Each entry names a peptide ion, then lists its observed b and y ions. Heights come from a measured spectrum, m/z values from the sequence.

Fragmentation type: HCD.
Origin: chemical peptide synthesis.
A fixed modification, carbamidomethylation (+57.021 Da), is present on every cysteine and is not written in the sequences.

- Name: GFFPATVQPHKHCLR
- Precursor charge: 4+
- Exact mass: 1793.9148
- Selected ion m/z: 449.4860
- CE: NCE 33
MZ           Height       assignment
175.119      270          y1
205.097      380          b2
293.150      60           y4²⁺
316.505      50           y7³⁺
352.166      40           b3
357.197      90           y5²⁺
392.214      30           y9³⁺
404.217      30           b11³⁺
425.727      290          y6²⁺
448.234      230          y3
449.575      70           y11³⁺
474.253      999          y7²⁺
481.926      629          y12³⁺
538.283      70           y8²⁺
585.293      659          y4
587.817      230          y9²⁺
638.341      789          y10²⁺
673.859      949          y11²⁺
674.352      689          b12²⁺
713.388      380          y5
722.385      120          y12²⁺
850.446      130          y6
947.499      669          y7
1075.558     80           y8
END

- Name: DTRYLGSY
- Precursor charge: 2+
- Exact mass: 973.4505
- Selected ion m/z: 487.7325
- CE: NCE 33
MZ           Height       assignment
182.081      999          y1
217.082      20           b2
269.113      290          y2
326.135      30           y3
373.183      170          b3
536.246      200          b4
649.330      300          b5
706.352      460          b6
758.383      80           y6
793.384      420          b7
END

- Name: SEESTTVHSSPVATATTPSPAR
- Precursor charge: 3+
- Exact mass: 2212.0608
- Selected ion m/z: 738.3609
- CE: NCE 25
MZ           Height       assignment
217.082      110          b2
264.150      100          y5²⁺
314.674      20           y6²⁺
343.209      10           y3
346.124      60           b3
430.241      20           y4
451.241      20           y9²⁺
523.225      10           b10²⁺
527.294      999          y5
571.752      50           b11²⁺
584.820      50           y12²⁺
621.286      110          b12²⁺
628.341      350          y6
656.804      180          b13²⁺
707.328      170          b14²⁺
729.389      789          y7
742.847      130          b15²⁺
793.371      130          b16²⁺
800.426      220          y8
843.894      40           b17²⁺
871.379      20           b8
890.963      20           y18²⁺
901.474      210          y9
934.479      70           y19²⁺
972.511      130          y10
999.000      140          y20²⁺
1045.443     130          b10
1168.632     20           y12
1241.564     110          b12
1312.602     100          b13
1413.649     20           b14
1484.686     20           b15
END

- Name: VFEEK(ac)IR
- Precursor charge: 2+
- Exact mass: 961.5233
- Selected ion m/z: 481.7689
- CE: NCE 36
MZ           Height       assignment
175.119      170          y1
247.144      100          b2
288.203      70           y2
458.309      170          y3
587.351      430          y4
716.394      999          y5
863.462      460          y6
END

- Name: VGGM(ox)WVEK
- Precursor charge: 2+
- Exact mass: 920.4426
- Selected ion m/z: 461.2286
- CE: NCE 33
MZ           Height       assignment
147.113      255          y1
157.097      194          b2
214.119      61           b3
276.155      214          y2
361.154      61           b4
375.224      204          y3
547.233      133          b5
561.303      255          y4
708.339      51           y5
765.360      184          y6
822.381      999          y7
END

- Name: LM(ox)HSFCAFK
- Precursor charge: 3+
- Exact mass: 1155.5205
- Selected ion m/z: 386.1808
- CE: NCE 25
MZ           Height       assignment
147.113      430          y1
183.113      20           y3²⁺
199.596      60           b3²⁺
243.112      40           b4²⁺
261.127      20           b2
263.128      100          y4²⁺
294.181      410          y2
316.647      30           b5²⁺
336.662      50           y5²⁺
365.218      470          y3
380.178      180          y6²⁺
396.662      70           b6²⁺
398.186      150          b3
432.181      30           b7²⁺
448.708      280          y7²⁺
485.218      150          b4
505.715      20           b8²⁺
522.226      999          y8²⁺
525.249      789          y4
632.286      90           b5
672.317      170          y5
759.349      400          y6
792.317      40           b6
863.354      90           b7
896.408      50           y7
END

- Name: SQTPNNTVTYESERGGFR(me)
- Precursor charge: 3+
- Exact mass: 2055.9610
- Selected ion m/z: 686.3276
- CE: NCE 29
MZ           Height       assignment
189.135      10           y1
216.098      240          b2
317.146      90           b3
411.714      10           y7²⁺
557.767      20           y9²⁺
608.291      70           y10²⁺
657.826      80           y11²⁺
708.349      70           y12²⁺
743.332      20           b7
765.371      110          y13²⁺
822.392      130          y14²⁺
870.919      999          y15²⁺
921.442      360          y16²⁺
END

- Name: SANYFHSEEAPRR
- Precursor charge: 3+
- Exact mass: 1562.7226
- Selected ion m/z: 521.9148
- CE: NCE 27
MZ           Height       assignment
159.076      220          b2
175.119      50           y1
250.159      140          y4²⁺
273.119      140          b3
314.680      80           y5²⁺
422.717      140          y7²⁺
428.273      20           y3
436.183      50           b4
491.247      490          y8²⁺
499.310      30           y4
564.781      799          y9²⁺
583.251      10           b5
646.313      589          y10²⁺
695.313      100          b12²⁺
703.334      999          y11²⁺
720.310      20           b6
738.853      60           y12²⁺
844.427      20           y7
936.385      20           b8
1065.427     20           b9
END

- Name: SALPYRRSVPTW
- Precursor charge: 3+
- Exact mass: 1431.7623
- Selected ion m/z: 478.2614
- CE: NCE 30
MZ           Height       assignment
159.076      190          b2
205.097      330          y1
272.160      30           b3
306.145      40           y2
403.198      40           y3
466.259      50           b8²⁺
515.793      190          b9²⁺
564.320      30           b10²⁺
581.312      999          y9²⁺
614.844      669          b11²⁺
637.854      809          y10²⁺
673.372      220          y11²⁺
END

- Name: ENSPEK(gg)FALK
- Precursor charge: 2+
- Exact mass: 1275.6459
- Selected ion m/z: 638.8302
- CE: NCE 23
MZ           Height       assignment
147.113      330          y1
244.093      380          b2
260.197      160          y2
331.125      270          b3
331.234      200          y3
473.771      849          y7²⁺
478.302      310          y4
517.287      789          y8²⁺
574.309      220          y9²⁺
720.440      130          y5
946.536      999          y7
1033.568     609          y8
1130.548     150          b9
END

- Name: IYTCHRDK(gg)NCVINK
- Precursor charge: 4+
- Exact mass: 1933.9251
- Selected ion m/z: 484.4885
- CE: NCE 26
MZ           Height       assignment
147.113      50           y1
261.156      90           y2
277.155      50           b2
374.240      200          y3
434.872      30           b9³⁺
473.308      50           y4
488.215      40           b10³⁺
519.917      40           y11³⁺
553.600      639          y12³⁺
607.954      999          y13³⁺
630.828      30           y9²⁺
633.339      40           y5
651.804      40           b9²⁺
699.357      100          y10²⁺
731.819      50           b10²⁺
779.372      60           y11²⁺
781.354      70           b11²⁺
829.896      30           y12²⁺
END